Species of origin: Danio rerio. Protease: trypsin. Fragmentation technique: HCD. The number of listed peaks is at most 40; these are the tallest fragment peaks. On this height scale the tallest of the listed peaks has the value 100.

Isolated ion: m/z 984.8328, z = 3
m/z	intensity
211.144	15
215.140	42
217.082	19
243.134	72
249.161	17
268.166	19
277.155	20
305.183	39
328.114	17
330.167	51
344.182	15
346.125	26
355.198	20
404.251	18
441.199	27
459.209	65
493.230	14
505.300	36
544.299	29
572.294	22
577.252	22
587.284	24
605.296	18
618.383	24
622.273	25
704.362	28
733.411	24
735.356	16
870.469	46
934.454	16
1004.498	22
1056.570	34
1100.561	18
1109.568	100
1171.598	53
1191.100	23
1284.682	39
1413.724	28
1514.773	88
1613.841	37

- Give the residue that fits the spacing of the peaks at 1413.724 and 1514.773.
  The spacing of 101.049 matches threonine (T), whose residue mass is 101.048.

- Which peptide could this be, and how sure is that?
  {"LETDLYPLGSSYVTEIDSVHDITVGTK": "high"}

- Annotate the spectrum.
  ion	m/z
y21++	1109.568
y14	1514.773
b2	243.134
b4	459.209
y11	1171.598
int(TDL)	330.167
y8	870.469
a2	215.140
y12	1284.682
y3	305.183
y15	1613.841
y5	505.300
y10	1056.570
a5	544.299
y13	1413.724
b4-H2O	441.199
int(ETD)	346.125
y7	733.411
y6	618.383
y22++	1191.100
b5	572.294
y19++	1004.498
int(LY)	277.155
int(PLGS)	355.198
int(TD)	217.082
int(PLG)	268.166
y21-H2O++	1100.561
int(PLGSSY)	605.296
y4	404.251
int(LY-CO)	249.161
int(ETD-H2O)	328.114
b6	735.356
int(PL)	211.144
b3	344.182
int(TDLY)	493.230

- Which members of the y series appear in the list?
  y3, y4, y5, y6, y7, y8, y10, y11, y12, y13, y14, y15, y19, y21 and y22.

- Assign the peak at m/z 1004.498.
  That's y19++ at m/z 1004.498, in other words the last 19 residues (GSSYVTEIDSVHDITVGTK), charge 2+.

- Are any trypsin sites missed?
  None were missed.